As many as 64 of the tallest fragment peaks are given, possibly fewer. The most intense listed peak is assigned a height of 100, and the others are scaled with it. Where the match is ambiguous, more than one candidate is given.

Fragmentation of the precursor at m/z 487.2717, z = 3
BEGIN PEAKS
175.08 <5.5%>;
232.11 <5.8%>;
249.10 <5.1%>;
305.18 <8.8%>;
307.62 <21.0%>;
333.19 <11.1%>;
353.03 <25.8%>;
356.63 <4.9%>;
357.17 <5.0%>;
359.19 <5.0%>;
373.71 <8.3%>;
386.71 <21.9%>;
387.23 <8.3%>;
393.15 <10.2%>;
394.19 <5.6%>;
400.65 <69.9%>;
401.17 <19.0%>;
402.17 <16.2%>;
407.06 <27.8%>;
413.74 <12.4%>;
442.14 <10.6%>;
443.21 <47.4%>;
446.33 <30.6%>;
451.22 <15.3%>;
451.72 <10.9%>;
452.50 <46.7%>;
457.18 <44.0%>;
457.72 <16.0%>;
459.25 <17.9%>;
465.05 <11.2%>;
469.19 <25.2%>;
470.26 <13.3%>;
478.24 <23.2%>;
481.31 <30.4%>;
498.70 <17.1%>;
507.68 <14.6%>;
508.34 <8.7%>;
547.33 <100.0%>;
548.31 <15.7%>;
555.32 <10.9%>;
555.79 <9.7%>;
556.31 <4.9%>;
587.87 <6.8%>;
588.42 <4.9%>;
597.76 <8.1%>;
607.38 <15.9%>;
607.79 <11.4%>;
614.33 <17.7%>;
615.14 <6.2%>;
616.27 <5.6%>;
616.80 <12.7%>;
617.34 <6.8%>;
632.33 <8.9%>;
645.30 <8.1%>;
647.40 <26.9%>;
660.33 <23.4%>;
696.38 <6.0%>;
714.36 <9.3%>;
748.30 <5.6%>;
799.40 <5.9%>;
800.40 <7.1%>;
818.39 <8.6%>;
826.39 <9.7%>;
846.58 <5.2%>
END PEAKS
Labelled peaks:
175.08: y1
232.11: y2
307.62: b3(2+)
333.19: y3
400.65: b4(2+)
442.14: b1
446.33: y4
457.18: b5(2+)
507.68: b6(2+)
547.33: y5
548.31: y5 13C
614.33: b3
615.14: b3 13C
660.33: y6
800.40: b4
846.58: y7
Suggested sequence: [TMTpro]-HGDWITLTGR (99%)
Modified residues: a TMTpro tag on the N-terminus
Monoisotopic mass: 1458.7904 Da
Mass error: +2.0 ppm
Explained intensity: 37%
Bonds covered: 8 of 9
Source protein: Acetoacetyl-CoA synthetase (KY5_1122c, A0A291Q302)
Location: 509-518
Protein's organism: Streptomyces formicae

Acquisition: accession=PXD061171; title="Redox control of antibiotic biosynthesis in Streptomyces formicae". The material is from Streptomyces formicae. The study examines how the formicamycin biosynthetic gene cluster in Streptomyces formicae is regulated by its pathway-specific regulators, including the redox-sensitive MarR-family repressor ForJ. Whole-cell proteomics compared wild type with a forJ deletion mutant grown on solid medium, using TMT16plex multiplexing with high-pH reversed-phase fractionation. Sample details: material: whole-cell biomass; medium: SFM agar; time: 5 days growth. Digestion was done with trypsin. Instrument: Orbitrap Eclipse; fragmentation: CID. Expect fragment mass errors of up to 0.5 m/z.